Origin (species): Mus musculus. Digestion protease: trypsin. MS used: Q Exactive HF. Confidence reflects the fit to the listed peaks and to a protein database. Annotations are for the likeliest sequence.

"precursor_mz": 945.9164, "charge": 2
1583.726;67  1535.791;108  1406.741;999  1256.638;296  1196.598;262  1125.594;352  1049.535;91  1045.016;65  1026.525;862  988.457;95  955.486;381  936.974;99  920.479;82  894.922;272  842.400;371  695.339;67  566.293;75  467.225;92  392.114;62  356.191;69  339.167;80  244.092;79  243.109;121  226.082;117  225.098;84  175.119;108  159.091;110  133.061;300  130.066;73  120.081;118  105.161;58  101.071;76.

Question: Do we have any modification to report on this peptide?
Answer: Yes. Mods: oxidation on M5.

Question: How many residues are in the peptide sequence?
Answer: 15 residues long.

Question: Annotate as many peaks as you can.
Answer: 175.119 [y1+]; 566.293 [y4+]; 695.339 [y5+]; 842.400 [y6+]; 955.486 [y7+]; 1026.525 [y8+]; 1125.594 [y9+]; 1256.638 [y10+]; 244.092 [b2+]; 226.082 [b2-H2O+]; 392.114 [int(DEM(+15.99))]; 120.081 [imm F]

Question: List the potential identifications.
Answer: NEDEM(+15.99)MVAIFEYIDR - 98%

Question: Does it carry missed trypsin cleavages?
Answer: Zero missed sites.

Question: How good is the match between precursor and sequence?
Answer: The calculated m/z equals 945.9161; accordingly, the error equals +0.4 ppm.

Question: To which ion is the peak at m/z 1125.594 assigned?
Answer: That peak, m/z 1125.594, is y9+: the last 9 residues (VAIFEYIDR), charge 1+.

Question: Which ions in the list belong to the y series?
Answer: y1, y4, y5, y6, y7, y8, y9 and y10.